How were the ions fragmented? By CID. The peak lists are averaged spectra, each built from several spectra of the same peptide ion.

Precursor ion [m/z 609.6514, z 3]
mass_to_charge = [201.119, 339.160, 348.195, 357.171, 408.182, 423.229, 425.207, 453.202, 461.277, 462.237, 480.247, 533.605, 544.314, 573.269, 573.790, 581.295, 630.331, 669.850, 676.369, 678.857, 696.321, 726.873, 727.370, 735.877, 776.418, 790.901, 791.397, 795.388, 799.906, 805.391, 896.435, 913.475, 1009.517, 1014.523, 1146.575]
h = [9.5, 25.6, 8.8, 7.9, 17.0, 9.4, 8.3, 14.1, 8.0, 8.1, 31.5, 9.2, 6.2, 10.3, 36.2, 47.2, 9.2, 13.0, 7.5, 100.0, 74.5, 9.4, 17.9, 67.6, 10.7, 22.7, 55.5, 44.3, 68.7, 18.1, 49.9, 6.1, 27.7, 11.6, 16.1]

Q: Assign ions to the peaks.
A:
423.229  y3+
480.247  y4+
581.295  y5+
696.321  y6+
795.388  y7+
896.435  y8+
1009.517  y9+
1146.575  y10+
573.790  y10++
630.331  y11++
678.857  y12++
735.877  y13++
799.906  y14++
533.605  y14+++
357.171  b3+
462.237  y4-H2O+
669.850  y12-H2O++
726.873  y13-H2O++
727.370  y13-NH3++
790.901  y14-H2O++
791.397  y14-NH3++
339.160  b3-H2O+
453.202  b4-H2O+
913.475  b8-H2O+
1014.523  b9-H2O+
201.119  a2+
348.195  int. PIH
461.277  int. PIHL

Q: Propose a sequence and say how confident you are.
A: EVQNPIHLTVDTGFTR
Match confidence: 99%